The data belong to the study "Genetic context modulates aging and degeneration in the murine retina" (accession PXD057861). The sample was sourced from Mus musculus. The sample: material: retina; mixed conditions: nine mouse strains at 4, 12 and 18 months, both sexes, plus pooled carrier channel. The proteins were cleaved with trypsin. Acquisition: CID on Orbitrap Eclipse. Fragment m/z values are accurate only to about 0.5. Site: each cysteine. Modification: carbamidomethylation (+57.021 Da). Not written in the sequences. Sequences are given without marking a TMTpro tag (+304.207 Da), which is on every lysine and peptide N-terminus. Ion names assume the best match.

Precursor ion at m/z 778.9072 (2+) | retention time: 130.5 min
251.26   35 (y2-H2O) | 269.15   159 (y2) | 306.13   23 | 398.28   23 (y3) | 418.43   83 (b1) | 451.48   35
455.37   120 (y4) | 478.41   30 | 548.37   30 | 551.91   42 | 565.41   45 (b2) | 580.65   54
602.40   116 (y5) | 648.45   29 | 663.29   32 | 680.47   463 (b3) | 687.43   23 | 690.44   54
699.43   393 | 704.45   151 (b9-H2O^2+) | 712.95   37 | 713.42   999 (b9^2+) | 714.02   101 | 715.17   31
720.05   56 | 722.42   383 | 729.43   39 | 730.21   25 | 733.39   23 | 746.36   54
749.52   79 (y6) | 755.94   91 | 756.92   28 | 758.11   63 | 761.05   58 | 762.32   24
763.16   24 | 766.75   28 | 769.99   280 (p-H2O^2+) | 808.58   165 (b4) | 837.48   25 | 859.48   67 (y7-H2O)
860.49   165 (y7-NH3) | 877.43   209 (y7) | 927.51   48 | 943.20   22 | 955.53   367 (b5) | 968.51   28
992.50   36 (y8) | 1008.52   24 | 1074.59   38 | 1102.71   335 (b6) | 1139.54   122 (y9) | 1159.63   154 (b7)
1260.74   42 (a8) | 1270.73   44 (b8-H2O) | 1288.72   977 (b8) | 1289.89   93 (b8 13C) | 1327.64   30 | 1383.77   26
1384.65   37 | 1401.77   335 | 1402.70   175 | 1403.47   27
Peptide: LFDQFFGEHL [0.99]
Molecular formula: C69[13C]7H106N14[15N]2O19; Calculated mass: 1555.7996 Da; Share of listed intensity explained: 67%; Bonds covered: 9 of 9; Taxon: Mus musculus; Precursor neutral mass: 1555.800 Da; Cleavage: one end was not made by the enzyme; Residues whose order the peaks leave open: none